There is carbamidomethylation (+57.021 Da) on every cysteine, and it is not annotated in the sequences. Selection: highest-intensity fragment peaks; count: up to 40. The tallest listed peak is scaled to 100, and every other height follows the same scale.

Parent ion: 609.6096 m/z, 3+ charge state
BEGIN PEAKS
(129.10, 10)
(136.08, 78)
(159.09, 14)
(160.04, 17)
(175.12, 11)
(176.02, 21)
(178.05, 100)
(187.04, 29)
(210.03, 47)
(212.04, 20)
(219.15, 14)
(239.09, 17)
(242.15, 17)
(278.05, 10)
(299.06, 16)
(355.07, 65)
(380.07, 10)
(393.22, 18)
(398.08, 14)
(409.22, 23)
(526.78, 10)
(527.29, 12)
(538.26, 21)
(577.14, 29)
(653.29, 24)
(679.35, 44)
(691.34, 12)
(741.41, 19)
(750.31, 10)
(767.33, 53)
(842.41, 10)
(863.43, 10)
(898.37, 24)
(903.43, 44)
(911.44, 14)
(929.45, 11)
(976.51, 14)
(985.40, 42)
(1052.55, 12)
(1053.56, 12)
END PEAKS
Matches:
1. AIHSAQAYSMNDEFSR, high, 99%
Mods: none
Molecular formula: C77H115N23O27S
Monoisotopic mass: 1825.8053 Da
Mass error: +0.9 ppm
Cleavages seen: 8 of 15
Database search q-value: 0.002
Residues whose order the peaks leave open: A1-S4, A5-A7, E13-S15
Fragment annotation:
y1+ 175.12
y4+ 538.26
y5+ 653.29
y6+ 767.33
y7+ 898.37
y8+ 985.40
b4+ 409.22
b7+ 679.35
b8+ 842.41
b9+ 929.45
y6-NH3+ 750.31
b9-H2O+ 911.44
immonium Y 136.08

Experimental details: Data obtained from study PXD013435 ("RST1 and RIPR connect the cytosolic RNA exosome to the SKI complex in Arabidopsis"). The sample was obtained from Arabidopsis thaliana. Sample conditions: strain: Col-0; material: flower buds. The peptides result from digestion with trypsin. Source instrument: Q Exactive.